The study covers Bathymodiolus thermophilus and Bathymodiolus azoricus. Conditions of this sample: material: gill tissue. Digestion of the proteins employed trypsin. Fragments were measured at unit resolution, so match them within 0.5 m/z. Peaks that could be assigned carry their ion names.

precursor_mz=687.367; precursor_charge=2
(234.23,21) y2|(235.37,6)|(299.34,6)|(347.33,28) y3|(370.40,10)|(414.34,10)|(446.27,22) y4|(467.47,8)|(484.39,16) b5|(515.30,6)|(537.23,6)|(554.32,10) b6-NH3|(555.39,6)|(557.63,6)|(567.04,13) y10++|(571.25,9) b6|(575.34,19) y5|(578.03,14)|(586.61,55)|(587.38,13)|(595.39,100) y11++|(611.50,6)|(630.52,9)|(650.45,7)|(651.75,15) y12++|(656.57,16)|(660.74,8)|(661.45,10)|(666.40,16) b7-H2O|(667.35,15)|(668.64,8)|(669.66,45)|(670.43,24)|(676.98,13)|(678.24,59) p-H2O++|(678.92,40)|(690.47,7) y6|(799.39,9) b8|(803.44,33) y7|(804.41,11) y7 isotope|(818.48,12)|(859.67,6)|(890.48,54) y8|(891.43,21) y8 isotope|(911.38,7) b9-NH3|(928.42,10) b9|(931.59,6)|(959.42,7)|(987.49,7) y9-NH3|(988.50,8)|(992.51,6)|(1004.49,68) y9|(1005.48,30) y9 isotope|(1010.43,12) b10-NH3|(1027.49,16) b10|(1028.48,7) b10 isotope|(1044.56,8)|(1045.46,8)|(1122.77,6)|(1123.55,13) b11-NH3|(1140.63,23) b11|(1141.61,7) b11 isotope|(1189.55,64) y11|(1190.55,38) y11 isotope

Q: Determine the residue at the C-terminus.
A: Lysine [K].

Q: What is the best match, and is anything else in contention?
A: AIGQNSIDEVISK, almost certain